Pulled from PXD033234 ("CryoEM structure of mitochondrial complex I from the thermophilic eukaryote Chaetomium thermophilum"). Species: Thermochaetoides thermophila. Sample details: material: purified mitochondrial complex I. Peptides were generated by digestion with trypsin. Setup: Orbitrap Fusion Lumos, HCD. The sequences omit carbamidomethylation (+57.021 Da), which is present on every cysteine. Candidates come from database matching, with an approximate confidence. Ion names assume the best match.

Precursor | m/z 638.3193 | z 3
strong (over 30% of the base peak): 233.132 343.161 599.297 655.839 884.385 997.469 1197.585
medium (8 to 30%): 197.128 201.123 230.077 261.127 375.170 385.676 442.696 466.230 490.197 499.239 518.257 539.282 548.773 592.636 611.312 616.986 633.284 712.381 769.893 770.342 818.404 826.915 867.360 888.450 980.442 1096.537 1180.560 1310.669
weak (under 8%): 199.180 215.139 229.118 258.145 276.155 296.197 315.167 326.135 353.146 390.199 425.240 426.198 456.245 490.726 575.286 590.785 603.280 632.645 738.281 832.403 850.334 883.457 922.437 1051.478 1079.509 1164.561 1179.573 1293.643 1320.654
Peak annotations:
276.155  y(2) +EK
390.199  y(3) +N
518.257  y(5) +GA
633.284  y(6) +D
770.342  y(7) +H
385.676  y(7)^2
884.385  y(8) +N
442.696  y(8)^2
997.469  y(9) +I
499.239  y(9)^2
1096.537  y(10) +V
548.773  y(10)^2
1197.585  y(11) +T
599.297  y(11)^2
1310.669  y(12) +I
655.839  y(12)^2
712.381  y(13)^2 +I
769.893  y(14)^2 +D
826.915  y(15)^2 +N
883.457  y(16)^2 +L
261.127  b(2) +M[+15.9949]L
375.170  b(3) +N
490.197  b(4) +D
603.280  b(5) +I
258.145  y(2)-H2O
867.360  y(8)-NH3
980.442  y(9)-NH3
490.726  y(9)-NH3^2
1079.509  y(10)-NH3
1179.573  y(11)-H2O
1180.560  y(11)-NH3
590.785  y(11)-NH3^2
1293.643  y(12)-NH3
818.404  y(15)-NH3^2
197.128  b(2)-CH4SO
426.198  b(4)-CH4SO
539.282  b(5)-CH4SO
233.132  a(2)
575.286  a(5)
616.986  precursor-CH4SO^3
632.645  precursor-NH3^3
201.123  internal-TV
215.139  internal-IT
229.118  internal-DI
230.077  internal-ND
343.161  internal-LND
456.245  internal-LNDI
Top candidate: M[+15.9949]LNDIITVINHDGANEK (secure)
Modifications: oxidation on M1; Chemical formula: C80H133N23O29S; Matched intensity: 89%; Bond coverage: 14 of 16; Protein's organism: Chaetomium thermophilum; Measured neutral mass: 1911.936 Da; Residues the ladder does not order: G13-A14, E16-K17